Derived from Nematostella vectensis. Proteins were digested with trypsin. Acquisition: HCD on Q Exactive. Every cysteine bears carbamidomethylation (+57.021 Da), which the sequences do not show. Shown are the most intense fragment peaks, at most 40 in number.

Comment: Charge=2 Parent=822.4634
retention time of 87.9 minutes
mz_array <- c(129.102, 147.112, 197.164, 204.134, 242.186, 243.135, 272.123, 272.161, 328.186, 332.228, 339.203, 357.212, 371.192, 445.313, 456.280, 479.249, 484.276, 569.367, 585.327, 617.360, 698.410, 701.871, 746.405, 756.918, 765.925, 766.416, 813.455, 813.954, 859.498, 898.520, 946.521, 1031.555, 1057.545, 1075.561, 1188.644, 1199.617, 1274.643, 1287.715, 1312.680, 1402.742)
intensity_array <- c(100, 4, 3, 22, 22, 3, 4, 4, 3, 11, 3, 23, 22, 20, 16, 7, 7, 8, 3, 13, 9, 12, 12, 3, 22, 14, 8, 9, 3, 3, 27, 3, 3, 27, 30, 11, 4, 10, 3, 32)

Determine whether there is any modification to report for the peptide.
No, there is none to report.

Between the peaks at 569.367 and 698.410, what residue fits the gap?
gap=129.043; residue=glutamate (E); residue mass=129.043

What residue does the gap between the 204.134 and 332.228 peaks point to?
Delta = 128.094; match: lysine (K) (residue mass 128.095).

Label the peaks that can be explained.
y1-H2O+ = 129.102; y13+ = 1402.742; y11+ = 1188.644; y10+ = 1075.561; y9+ = 946.521; b3+ = 357.212; b2+ = 242.186; y2+ = 204.134; y14++ = 765.925; y4+ = 445.313; b4+ = 456.280; y6+ = 617.360; y7+ = 746.405; y13++ = 701.871; b11+ = 1199.617; y3+ = 332.228; y12+ = 1287.715; p-NH3++ = 813.954; b6+ = 698.410; p-H2O++ = 813.455; b5+ = 569.367; y1+ = 147.112; internal-DVL = 328.186; b8+ = 898.520; y10-H2O+ = 1057.545; y14-H2O++ = 756.918; internal-LE = 243.135; y8+ = 859.498; b3-H2O+ = 339.203

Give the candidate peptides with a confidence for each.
{"IKDVLESLEGDLKGK": "firm"}

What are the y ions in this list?
y1, y2, y3, y4, y6, y7, y8, y9, y10, y11, y12, y13 and y14.

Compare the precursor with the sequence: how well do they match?
Referenced to the computed m/z of 822.4644, the error is -1.2 ppm.

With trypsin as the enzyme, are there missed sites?
Number missed: 2, directly after K2 and K13.